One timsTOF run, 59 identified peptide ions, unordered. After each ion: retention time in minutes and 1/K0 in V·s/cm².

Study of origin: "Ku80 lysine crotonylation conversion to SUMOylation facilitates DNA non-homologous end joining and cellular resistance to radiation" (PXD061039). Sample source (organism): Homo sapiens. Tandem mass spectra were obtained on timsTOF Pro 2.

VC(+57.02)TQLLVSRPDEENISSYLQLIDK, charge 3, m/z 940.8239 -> 1/K0 1.037, RT 75.5 min
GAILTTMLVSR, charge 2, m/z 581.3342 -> 1/K0 0.930, RT 47.2 min
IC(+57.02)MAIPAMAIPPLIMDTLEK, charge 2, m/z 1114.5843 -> 1/K0 1.291, RT 88.5 min
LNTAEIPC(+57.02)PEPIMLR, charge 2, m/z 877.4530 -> 1/K0 1.111, RT 56.9 min
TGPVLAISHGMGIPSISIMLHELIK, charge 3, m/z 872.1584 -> 1/K0 1.156, RT 82.2 min
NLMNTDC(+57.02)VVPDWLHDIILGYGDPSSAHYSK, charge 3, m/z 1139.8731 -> 1/K0 1.116, RT 81.9 min
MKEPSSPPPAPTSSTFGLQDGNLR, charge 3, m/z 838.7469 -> 1/K0 0.980, RT 36.1 min
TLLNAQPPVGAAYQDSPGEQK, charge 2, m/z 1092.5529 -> 1/K0 1.252, RT 37.8 min
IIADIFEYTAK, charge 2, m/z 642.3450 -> 1/K0 0.970, RT 56.4 min
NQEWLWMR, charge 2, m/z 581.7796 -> 1/K0 0.915, RT 48.1 min
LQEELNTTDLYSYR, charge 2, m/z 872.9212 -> 1/K0 1.080, RT 42.3 min
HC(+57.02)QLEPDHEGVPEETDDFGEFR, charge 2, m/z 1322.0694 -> 1/K0 1.304, RT 35.2 min
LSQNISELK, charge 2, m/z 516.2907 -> 1/K0 0.903, RT 14.8 min
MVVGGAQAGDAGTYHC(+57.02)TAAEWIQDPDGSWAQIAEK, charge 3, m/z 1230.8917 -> 1/K0 1.108, RT 63.5 min
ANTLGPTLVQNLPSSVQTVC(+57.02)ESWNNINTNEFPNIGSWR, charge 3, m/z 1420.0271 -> 1/K0 1.195, RT 83.4 min
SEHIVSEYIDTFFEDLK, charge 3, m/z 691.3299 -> 1/K0 0.919, RT 80.0 min
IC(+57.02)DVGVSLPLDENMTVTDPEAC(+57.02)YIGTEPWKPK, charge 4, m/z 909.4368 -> 1/K0 1.132, RT 75.4 min
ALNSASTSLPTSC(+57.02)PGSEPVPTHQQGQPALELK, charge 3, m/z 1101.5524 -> 1/K0 1.111, RT 40.2 min
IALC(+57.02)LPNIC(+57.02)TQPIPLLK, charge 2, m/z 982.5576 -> 1/K0 1.196, RT 80.5 min
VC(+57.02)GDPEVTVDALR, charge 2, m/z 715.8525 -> 1/K0 1.002, RT 33.0 min
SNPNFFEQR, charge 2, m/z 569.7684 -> 1/K0 0.885, RT 19.8 min
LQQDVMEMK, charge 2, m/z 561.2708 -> 1/K0 0.913, RT 17.9 min
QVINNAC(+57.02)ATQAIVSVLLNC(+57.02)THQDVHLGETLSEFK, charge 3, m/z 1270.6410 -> 1/K0 1.187, RT 81.8 min
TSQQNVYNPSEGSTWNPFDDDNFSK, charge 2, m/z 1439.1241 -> 1/K0 1.341, RT 59.1 min
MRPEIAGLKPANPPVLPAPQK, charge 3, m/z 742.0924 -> 1/K0 0.960, RT 36.9 min
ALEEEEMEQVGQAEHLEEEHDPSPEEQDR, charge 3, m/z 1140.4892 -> 1/K0 1.099, RT 38.7 min
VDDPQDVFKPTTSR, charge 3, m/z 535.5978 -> 1/K0 0.786, RT 22.0 min
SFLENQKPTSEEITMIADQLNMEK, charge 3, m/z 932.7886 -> 1/K0 1.004, RT 67.9 min
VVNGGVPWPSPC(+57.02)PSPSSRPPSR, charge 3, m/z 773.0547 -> 1/K0 0.902, RT 31.6 min
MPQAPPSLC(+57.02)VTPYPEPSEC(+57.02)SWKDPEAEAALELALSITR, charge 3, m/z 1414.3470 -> 1/K0 1.294, RT 84.7 min
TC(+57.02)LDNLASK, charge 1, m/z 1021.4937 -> 1/K0 1.120, RT 12.5 min
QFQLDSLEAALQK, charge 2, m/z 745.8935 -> 1/K0 1.047, RT 61.2 min
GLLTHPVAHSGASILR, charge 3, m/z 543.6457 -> 1/K0 0.840, RT 21.7 min
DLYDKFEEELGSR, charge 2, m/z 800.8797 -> 1/K0 1.068, RT 50.7 min
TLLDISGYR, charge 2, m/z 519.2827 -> 1/K0 0.877, RT 40.1 min
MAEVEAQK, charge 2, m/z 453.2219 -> 1/K0 0.816, RT 0.1 min
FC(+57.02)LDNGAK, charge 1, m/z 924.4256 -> 1/K0 1.217, RT 10.7 min
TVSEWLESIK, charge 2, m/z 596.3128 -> 1/K0 0.905, RT 50.6 min
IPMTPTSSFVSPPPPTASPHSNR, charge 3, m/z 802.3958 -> 1/K0 0.929, RT 36.5 min
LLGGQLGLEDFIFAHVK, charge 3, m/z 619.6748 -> 1/K0 0.907, RT 77.9 min
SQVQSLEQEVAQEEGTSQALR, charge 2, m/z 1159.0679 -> 1/K0 1.251, RT 47.9 min
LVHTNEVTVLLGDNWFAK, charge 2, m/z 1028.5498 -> 1/K0 1.234, RT 67.9 min
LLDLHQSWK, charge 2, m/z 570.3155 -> 1/K0 0.892, RT 27.0 min
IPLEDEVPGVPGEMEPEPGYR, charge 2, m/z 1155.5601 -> 1/K0 1.237, RT 57.7 min
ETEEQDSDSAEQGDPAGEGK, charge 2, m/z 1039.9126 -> 1/K0 1.133, RT 6.3 min
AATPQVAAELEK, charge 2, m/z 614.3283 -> 1/K0 0.939, RT 21.1 min
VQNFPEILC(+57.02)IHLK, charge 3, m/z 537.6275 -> 1/K0 0.854, RT 59.2 min
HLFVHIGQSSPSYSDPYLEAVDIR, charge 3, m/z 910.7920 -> 1/K0 1.019, RT 56.3 min
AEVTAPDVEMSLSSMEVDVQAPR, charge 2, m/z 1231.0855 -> 1/K0 1.296, RT 68.2 min
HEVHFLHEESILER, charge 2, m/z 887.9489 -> 1/K0 1.145, RT 23.3 min
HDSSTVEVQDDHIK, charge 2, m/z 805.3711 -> 1/K0 1.085, RT 6.4 min
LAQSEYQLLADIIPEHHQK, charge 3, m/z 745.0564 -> 1/K0 0.920, RT 55.1 min
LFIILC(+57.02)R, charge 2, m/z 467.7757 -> 1/K0 0.843, RT 60.1 min
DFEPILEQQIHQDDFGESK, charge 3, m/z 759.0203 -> 1/K0 0.907, RT 53.5 min
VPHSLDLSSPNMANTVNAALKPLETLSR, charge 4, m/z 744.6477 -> 1/K0 1.014, RT 73.6 min
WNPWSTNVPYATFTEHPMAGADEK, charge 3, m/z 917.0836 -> 1/K0 1.103, RT 62.1 min
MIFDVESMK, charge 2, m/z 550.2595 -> 1/K0 0.884, RT 44.9 min
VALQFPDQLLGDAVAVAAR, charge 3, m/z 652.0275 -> 1/K0 0.951, RT 81.9 min
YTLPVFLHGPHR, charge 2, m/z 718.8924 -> 1/K0 1.036, RT 33.8 min